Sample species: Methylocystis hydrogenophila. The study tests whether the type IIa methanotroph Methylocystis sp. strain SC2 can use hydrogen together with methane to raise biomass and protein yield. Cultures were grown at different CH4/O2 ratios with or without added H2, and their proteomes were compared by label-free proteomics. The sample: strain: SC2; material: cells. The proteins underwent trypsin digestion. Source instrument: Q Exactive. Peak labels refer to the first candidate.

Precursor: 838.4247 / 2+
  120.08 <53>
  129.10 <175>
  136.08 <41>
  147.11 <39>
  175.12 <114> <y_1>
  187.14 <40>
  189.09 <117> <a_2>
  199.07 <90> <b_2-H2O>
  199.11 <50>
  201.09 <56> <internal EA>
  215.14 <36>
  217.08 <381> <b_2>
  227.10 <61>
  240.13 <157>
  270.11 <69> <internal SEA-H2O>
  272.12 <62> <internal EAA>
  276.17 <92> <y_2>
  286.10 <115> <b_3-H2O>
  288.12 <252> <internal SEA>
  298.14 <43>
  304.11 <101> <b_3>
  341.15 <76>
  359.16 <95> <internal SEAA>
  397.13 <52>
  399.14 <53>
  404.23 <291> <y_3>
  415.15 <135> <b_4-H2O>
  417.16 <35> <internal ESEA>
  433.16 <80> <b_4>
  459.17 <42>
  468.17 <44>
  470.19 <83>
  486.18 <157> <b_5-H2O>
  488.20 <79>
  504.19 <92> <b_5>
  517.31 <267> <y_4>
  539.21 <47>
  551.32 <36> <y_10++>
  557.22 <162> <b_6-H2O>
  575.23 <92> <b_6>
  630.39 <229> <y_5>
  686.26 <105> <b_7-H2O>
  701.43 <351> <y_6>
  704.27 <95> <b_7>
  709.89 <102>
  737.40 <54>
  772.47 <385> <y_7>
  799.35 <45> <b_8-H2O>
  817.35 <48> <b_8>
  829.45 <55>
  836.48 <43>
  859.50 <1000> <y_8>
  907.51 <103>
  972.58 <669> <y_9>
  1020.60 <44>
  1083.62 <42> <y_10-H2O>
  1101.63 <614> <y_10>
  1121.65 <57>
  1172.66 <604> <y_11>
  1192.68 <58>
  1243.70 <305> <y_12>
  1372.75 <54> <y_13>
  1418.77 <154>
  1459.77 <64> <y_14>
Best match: SESEAAELSAALIQTR
Reliability: confident
Other contenders: -
Molecular formula: C69H118N20O28; Theoretical neutral mass: 1674.8424 Da; Precursor mass error: -4.5 ppm; Intensity explained: 80%; Cleavages seen: 14 of 15